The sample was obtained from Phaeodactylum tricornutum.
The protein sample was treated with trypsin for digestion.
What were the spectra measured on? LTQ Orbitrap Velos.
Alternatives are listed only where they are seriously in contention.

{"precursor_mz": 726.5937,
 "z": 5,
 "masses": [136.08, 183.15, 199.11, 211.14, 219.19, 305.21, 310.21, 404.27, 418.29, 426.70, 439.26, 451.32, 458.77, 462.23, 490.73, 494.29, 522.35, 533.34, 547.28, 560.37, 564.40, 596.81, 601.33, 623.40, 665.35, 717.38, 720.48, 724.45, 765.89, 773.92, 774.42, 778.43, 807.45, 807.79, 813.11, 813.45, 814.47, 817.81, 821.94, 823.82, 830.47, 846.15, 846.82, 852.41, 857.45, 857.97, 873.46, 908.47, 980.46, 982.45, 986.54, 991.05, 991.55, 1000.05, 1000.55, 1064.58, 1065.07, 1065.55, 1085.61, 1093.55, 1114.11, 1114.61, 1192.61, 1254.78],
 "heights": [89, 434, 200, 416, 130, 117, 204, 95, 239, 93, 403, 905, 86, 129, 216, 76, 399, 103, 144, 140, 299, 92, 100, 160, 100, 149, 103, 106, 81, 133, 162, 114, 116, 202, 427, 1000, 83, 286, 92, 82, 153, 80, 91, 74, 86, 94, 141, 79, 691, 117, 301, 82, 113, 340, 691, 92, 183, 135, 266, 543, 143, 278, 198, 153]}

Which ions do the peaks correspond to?
451.32 [y1], 522.35 [y2], 623.40 [y3], 724.45 [y4], 717.38 [y11^2], 773.92 [y12^2], 830.47 [y13^2], 1000.05 [y16^2], 1064.58 [y17^2], 1114.11 [y18^2], 813.11 [y20^3], 846.15 [y21^3], 418.29 [b1], 980.46 [b6], 1093.55 [b7], 1192.61 [b8], 821.94 [y13-NH3^2], 991.05 [y16-H2O^2], 991.55 [y16-NH3^2], 1065.55 [a7], 310.21 [int(LVP)], 439.26 [int(PIVE)], 665.35 [int(PIVEPE)], 774.42 [y12^2 M+1], 813.45 [y20^3 M+1], 1000.55 [y16^2 M+1], 1065.07 [y17^2 M+1], 1114.61 [y18^2 M+1]

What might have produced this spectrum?
(+304.21)-IC(+57.02)Q(+0.98)ESGLVPIVEPEILIDGTHDLATTAK(+304.21)
P(correct): 95%
Not ruled out: n/a

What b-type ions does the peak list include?
b1, b6, b7 and b8.

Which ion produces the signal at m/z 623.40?
m/z 623.40: y3, the last 3 residues (TAK), charge 1+.

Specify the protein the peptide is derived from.
Fructose-bisphosphate aldolase (PTTT1_LOCUS32961, A0A8J9TRB0), residues 121 to 148.